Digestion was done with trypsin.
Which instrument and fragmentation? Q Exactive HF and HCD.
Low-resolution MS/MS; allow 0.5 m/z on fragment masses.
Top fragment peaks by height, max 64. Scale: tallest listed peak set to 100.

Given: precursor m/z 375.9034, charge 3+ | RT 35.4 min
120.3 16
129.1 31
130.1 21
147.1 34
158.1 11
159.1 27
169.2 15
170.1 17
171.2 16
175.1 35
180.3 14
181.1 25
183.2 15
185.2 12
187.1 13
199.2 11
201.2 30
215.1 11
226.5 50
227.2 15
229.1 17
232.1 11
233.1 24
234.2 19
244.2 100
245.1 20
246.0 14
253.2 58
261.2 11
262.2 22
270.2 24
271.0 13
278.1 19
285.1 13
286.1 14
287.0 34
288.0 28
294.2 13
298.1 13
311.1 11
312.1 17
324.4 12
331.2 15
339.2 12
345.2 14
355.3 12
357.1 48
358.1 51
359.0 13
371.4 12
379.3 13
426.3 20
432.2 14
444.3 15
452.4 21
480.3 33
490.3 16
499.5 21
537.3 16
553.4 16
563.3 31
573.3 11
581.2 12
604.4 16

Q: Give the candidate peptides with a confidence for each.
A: KPIQSKLSPK, very strong, 98%

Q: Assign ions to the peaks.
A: 129.1: y1-H2O; 147.1: y1; 244.2: y2; 287.0: y5(2+); 331.2: y3; 339.2: b3; 444.3: y4; 499.5: y9(2+)

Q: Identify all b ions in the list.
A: b3.

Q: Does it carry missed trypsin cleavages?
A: Cleavage did not occur after K6; the total is 1.